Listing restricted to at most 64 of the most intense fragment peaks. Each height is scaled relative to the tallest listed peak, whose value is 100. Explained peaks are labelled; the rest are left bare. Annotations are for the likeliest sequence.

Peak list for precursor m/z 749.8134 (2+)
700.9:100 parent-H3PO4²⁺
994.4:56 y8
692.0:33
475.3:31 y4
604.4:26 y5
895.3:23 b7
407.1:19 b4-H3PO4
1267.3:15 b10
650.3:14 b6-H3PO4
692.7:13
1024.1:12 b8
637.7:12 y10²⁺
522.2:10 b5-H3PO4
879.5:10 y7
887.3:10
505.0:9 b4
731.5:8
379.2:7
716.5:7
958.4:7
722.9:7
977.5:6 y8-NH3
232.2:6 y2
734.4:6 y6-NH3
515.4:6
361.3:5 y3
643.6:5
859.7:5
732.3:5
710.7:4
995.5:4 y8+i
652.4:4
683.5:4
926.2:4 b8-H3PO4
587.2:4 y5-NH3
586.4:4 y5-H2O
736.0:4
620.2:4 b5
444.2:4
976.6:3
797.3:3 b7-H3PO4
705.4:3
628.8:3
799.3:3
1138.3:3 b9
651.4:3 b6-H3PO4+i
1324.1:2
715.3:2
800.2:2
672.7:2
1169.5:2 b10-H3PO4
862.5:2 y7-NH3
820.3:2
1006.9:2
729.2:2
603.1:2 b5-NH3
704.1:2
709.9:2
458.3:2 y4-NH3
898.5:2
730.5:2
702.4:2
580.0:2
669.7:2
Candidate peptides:
#1 (pyro)-QLS(ph)IDQFENEGR [very strong, 99%]
Monoisotopic mass: 1497.6137 Da | Error: -1.0 ppm | Intensity explained: 70% | Bond coverage: 7 of 11 | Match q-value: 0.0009

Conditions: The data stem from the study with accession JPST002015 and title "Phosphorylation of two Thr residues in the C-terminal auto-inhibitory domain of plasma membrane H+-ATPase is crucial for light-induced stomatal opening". Sampled organism(s): Arabidopsis thaliana. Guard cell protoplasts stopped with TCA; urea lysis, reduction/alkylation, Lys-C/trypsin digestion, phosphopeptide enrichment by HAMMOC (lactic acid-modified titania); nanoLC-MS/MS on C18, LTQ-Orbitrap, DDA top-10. Sample conditions: material: guard cell protoplasts; extract: phosphopeptides (HAMMOC enrichment). Proteins were proteolysed with trypsin. MS/MS acquired on LTQ Orbitrap. Fragment masses are of low resolution, good to about 0.5 m/z.